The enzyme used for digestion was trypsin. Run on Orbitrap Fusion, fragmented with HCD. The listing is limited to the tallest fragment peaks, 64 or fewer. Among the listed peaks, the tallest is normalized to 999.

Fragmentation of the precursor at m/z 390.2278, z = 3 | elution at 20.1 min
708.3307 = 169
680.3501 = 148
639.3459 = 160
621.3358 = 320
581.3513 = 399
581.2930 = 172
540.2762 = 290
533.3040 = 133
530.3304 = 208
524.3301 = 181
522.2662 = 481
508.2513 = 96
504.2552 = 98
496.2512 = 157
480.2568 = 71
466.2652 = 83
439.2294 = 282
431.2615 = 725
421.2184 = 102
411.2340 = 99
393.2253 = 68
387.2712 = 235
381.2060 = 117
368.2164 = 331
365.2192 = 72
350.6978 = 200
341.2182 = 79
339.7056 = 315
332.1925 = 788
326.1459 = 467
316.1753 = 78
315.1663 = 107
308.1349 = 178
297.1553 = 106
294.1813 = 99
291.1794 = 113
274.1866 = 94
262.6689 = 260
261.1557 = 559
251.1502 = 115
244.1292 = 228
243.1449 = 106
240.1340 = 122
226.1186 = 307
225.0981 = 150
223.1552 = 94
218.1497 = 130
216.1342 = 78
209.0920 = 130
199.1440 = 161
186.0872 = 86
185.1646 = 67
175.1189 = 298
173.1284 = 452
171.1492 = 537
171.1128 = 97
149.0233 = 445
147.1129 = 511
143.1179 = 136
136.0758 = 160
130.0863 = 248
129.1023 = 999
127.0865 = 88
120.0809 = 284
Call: TSHITVVVANK
How sure: 99%
PTMs: none
Share of listed intensity explained: 47%
Precursor neutral mass: 1167.662 Da
Marked peaks: 147.1129 -> y1; 261.1557 -> y2; 332.1925 -> y3; 431.2615 -> y4; 216.1342 -> y4 2+; 530.3304 -> y5; 326.1459 -> b3; 439.2294 -> b4; 540.2762 -> b5; 639.3459 -> b6; 129.1023 -> y1-H2O; 130.0863 -> y1-NH3; 243.1449 -> y2-H2O; 244.1292 -> y2-NH3; 315.1663 -> y3-NH3; 308.1349 -> b3-H2O; 421.2184 -> b4-H2O; 522.2662 -> b5-H2O; 621.3358 -> b6-H2O; 411.2340 -> a4